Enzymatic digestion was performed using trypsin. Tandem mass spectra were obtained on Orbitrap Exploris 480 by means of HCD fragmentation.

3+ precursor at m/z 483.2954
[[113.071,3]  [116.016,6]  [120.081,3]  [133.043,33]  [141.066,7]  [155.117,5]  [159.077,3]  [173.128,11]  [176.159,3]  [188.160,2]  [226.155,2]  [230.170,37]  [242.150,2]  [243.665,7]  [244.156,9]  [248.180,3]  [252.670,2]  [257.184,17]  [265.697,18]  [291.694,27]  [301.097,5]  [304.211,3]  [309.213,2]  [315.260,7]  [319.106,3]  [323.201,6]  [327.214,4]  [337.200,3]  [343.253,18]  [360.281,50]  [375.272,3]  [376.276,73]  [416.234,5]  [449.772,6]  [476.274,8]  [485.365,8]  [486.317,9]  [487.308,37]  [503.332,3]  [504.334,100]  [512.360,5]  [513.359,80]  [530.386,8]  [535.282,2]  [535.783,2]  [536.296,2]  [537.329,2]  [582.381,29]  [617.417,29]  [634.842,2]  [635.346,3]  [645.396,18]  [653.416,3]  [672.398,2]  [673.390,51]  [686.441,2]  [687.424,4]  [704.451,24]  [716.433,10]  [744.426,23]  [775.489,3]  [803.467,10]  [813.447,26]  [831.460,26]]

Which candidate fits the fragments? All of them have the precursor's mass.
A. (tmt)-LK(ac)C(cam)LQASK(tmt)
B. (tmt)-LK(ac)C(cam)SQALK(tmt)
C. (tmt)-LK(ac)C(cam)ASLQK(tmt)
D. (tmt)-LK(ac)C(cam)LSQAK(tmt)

Chosen: C ((tmt)-LK(ac)C(cam)ASLQK(tmt)). Tally of matched b and y ions: 7 for A, 7 for B, 15 for C and 7 for D.

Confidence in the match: high
Peak identities:
* 376.276 = y1 +K(tmt)
* 504.334 = y2 +Q
* 252.670 = y2 2+
* 617.417 = y3 +L
* 309.213 = y3 2+
* 704.451 = y4 +S
* 775.489 = y5 +A
* 343.253 = b1 +(tmt)-L
* 513.359 = b2 +K(ac)
* 257.184 = b2 2+
* 673.390 = b3 +C(cam)
* 337.200 = b3 2+
* 744.426 = b4 +A
* 831.460 = b5 +S
* 416.234 = b5 2+
* 487.308 = y2-NH3
* 244.156 = y2-NH3 2+
* 686.441 = y4-H2O
* 687.424 = y4-NH3
* 248.180 = b2-H2O 2+
* 813.447 = b5-H2O
* 315.260 = a1
* 485.365 = a2
* 645.396 = a3
* 716.433 = a4
* 803.467 = a5
* 141.066 = internal AS-H2O
* 159.077 = internal AS
* 242.150 = internal LQ
* 301.097 = internal C(cam)AS-H2O
* 319.106 = internal C(cam)AS
* 133.043 = imm. C(cam)
* 230.170 = whole tag